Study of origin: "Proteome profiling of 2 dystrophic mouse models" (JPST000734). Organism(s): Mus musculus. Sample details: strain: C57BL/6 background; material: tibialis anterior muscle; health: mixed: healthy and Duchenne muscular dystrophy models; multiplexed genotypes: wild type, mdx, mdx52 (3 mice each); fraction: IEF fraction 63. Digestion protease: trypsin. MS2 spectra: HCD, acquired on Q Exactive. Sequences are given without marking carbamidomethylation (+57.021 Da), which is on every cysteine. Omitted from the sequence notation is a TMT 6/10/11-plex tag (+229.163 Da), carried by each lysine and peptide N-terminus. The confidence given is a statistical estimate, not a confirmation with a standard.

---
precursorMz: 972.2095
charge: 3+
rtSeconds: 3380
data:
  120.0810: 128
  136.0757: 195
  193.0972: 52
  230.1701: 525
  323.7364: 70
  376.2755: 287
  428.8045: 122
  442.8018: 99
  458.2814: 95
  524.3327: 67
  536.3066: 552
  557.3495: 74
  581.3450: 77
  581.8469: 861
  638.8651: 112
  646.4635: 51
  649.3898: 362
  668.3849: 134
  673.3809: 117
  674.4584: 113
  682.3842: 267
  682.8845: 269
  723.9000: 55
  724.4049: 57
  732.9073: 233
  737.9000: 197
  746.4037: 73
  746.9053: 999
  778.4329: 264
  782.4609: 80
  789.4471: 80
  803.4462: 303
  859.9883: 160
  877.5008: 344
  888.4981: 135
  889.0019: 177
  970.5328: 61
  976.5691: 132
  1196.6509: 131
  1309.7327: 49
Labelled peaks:
b10++ 746.9053
b6++ 581.8469
y2 536.3066
cleaved tag 230.1701
y3 649.3898
y5 877.5008
b11++ 803.4462
y1 376.2755
b9++ M+1 682.8845
b9++ 682.3842
y4 778.4329
b10-H2O++ 737.9000
imm Y 136.0757
b13++ M+1 889.0019
b12++ 859.9883
b13++ 888.4981
y6 976.5691
y8 1196.6509
b9-H2O++ 673.3809
b2 674.4584
b8++ 638.8651
b4++ 442.8018
b5++ 524.3327
a2 646.4635
y9 1309.7327
Top hit: SKPIYDGGSEILGYVVEICK
Confidence in the match: 0.99
PTMs: only the fixed ones
Formula: C124[13C]12H219N26[15N]3O38S
Monoisotopic mass: 2913.6130 Da
Precursor mass error: -2.2 ppm
Explained intensity: 83%
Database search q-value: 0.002
Protein match: Titin (Ttn, A2ASS6)
Residues: 25730-25749
Protein's organism: Mus musculus
Observed mass: 2913.607 Da
Specificity: one end was not made by the enzyme
Order not fixed by the main ion series: S1-K2, P3-I4